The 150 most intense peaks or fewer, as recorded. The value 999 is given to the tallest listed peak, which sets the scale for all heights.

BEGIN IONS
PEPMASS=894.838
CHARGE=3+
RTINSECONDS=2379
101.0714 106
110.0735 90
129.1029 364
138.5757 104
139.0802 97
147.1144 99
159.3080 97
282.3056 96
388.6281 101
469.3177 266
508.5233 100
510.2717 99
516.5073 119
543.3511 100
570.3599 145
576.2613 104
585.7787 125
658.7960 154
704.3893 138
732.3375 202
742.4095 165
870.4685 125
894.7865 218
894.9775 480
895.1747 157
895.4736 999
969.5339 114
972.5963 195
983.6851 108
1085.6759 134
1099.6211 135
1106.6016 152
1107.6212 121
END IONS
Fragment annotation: 147.1144 y1+, 469.3177 y4+, 570.3599 y5+, 742.4095 y7+, 870.4685 y8+, 969.5339 y9+, 972.5963 b10+, 1085.6759 b11+, 543.3511 b11++, 129.1029 y1-H2O+, 101.0714 Imm-Q
Candidates, best first:
1. KAFLVGAATIIELEQEVQGDTPPKK (confidence 90%)
Monoisotopic mass: 2681.4640 Da
Neutral mass: 2681.492 Da

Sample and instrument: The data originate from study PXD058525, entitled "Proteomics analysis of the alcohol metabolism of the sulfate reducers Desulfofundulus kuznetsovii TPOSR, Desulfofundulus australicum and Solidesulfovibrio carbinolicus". Sample conditions: material: cells; genotype: wild type; treatment: electron donor: ethanol; dose: 20 mM; medium: sulfate basal medium with cobalt and vitamin B12; time: mid-exponential phase. The protease used was trypsin. Instrument: Orbitrap Exploris 480 (fragmentation by HCD).